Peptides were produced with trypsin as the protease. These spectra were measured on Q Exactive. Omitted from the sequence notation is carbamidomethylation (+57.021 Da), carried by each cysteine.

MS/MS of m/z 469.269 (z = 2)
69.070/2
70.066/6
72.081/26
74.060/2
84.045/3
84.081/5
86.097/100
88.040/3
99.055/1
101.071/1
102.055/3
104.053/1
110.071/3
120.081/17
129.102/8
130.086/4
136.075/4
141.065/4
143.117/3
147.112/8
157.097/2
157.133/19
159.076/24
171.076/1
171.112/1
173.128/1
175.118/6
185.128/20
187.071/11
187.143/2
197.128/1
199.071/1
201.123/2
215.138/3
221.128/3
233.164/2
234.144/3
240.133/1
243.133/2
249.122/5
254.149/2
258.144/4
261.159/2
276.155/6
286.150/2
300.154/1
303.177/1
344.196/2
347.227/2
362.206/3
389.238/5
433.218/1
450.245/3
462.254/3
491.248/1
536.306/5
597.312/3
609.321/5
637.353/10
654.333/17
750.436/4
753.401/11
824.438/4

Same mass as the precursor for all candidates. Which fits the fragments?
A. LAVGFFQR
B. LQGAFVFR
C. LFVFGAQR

(A)

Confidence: secure
Ions assigned: 175.118: y1 +R, 303.177: y2 +Q, 450.245: y3 +F, 597.312: y4 +F, 654.333: y5 +G, 753.401: y6 +V, 824.438: y7 +A, 185.128: b2 +LA, 286.150: y2-NH3, 433.218: y3-NH3, 157.133: a2, 129.102: internal VG-CO, 143.117: internal AV-CO, 157.097: internal VG, 171.112: internal AV, 72.081: imm(V), 84.045: imm(Q-NH3), 86.097: imm(L/I), 101.071: imm(Q), 120.081: imm(F)
Probable co-eluting peptide: DAITFLEK (2+), giving 147.112: y1, 187.071: b2, 276.155: y2, 300.154: b3, 389.238: y3, 536.306: y4, 637.353: y5, 750.436: y6